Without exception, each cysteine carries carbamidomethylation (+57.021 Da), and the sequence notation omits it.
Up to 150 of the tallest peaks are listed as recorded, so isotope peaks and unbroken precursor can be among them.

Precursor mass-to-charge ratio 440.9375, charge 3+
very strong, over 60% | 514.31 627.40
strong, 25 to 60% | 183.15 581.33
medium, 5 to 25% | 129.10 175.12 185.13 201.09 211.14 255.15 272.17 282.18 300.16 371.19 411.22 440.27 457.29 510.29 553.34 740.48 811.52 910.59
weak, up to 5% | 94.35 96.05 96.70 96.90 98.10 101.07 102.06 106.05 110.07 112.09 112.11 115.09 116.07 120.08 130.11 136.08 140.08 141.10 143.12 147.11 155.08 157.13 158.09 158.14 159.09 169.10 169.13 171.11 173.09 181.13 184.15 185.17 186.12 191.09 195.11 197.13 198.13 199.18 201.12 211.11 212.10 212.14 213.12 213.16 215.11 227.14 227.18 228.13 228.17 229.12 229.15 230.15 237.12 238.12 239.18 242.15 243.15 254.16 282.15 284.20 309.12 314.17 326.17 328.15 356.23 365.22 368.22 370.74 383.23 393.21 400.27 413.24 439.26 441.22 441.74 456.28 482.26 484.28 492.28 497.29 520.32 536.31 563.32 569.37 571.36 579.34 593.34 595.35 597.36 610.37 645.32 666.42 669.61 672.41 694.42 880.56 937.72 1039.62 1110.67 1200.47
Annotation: 175.12 [y1 +R], 272.17 [y2 +P], 400.27 [y3 +K], 457.29 [y4 +G], 229.15 [y4++], 514.31 [y5 +G], 627.40 [y6 +L], 740.48 [y7 +I], 370.74 [y7++], 811.52 [y8 +A], 910.59 [y9 +V], 1039.62 [y10 +E], 520.32 [y10++], 1110.67 [y11 +A], 211.14 [b2 +PL], 282.18 [b3 +A], 411.22 [b4 +E], 510.29 [b5 +V], 581.33 [b6 +A], 694.42 [b7 +I], 158.09 [y1-NH3], 255.15 [y2-NH3], 497.29 [y5-NH3], 610.37 [y6-NH3], 393.21 [b4-H2O], 492.28 [b5-H2O], 563.32 [b6-H2O], 183.15 [a2], 383.23 [a4], 553.34 [a6], 666.42 [a7], 143.12 [int. VA-CO], 157.13 [int. LA-CO], 171.11 [int. VA], 173.09 [int. AE-CO], 185.13 [int. LA], 186.12 [int. GK], 199.18 [int. IL-CO], 201.09 [int. AE], 201.12 [int. EV-CO], 211.11 [int. EV-H2O], 227.18 [int. IL], 228.13 [int. LGG], 229.12 [int. EV], 243.15 [int. GGK], 282.15 [int. AEV-H2O], 284.20 [int. VAI], 300.16 [int. AEV], 314.17 [int. LAE], 356.23 [int. LGGK], 371.19 [int. AEVA], 413.24 [int. LAEV], 102.06 [Imm-E], 112.09 [Imm-R-NH3], 158.14 [int. LA-CO iso1], 184.15 [a2 iso1]
Hits:
* PLAEVAILGGKPR, probability 99%
Error: -1.4 ppm
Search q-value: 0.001
Protein: Probable cytosol aminopeptidase (pepA, A0ABY3Z7W7)
Position in protein: 164-176
Measured neutral mass: 1319.791 Da
Cleavage: one end was not made by the enzyme
Order not fixed by the main ion series: P1-L2

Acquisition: The sample material stems from Streptomyces rimosus subsp. rimosus. The sample: material: cells. Protein cleavage by trypsin. The instrument in this experiment was Q Exactive HF. The software merged each recognised isotope cluster into one peak at charge 1.